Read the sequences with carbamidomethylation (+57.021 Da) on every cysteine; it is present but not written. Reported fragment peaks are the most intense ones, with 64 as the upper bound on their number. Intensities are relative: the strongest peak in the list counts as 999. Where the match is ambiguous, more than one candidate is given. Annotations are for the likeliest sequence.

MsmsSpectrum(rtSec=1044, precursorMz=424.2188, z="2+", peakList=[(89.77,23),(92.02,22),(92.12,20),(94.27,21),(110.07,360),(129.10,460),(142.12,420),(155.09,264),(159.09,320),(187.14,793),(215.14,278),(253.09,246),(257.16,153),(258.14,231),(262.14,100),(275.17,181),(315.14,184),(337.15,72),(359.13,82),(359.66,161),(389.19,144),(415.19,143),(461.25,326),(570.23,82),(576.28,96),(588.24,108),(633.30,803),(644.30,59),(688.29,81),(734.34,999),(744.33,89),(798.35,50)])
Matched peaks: 275.17 is y2; 461.25 is y3; 576.28 is y4; 633.30 is y5; 734.34 is y6; 215.14 is b2; 129.10 is y1-H2O; 257.16 is y2-H2O; 258.14 is y2-NH3; 187.14 is a2; 315.14 is int(WQ); 359.13 is int(GDW); 159.09 is immonium W
Top candidate: ITGDWQK [0.99]
Formula: C38H58N10O12; Calculated monoisotopic mass: 846.4236 Da; Precursor error: -0.6 ppm; Matched intensity: 67%; Backbone bonds with an ion: 5 of 6; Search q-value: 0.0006; Source protein: Small ribosomal subunit protein bS16 (rpsP, A0QV37); Location: 76-82; Species: Mycolicibacterium smegmatis; Observed mass: 846.423 Da; Order not shown by the fragments: Q6-K7

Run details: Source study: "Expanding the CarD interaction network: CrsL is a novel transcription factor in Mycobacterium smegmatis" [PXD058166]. Source species: Mycolicibacterium smegmatis. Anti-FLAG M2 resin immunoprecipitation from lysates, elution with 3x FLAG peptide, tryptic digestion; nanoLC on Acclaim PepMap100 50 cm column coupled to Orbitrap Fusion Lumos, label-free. The sample: material: cells; genotype: ApeB-FLAG; treatment: anhydrotetracycline induction; dose: 10 ng/mL anhydrotetracycline; time: stationary phase (24 h); medium: Middlebrook 7H9 with 0.2% glycerol and 0.05% Tween 80; extract: anti-FLAG immunoprecipitation eluate. Digested with trypsin. Instrument: Orbitrap Fusion Lumos, HCD.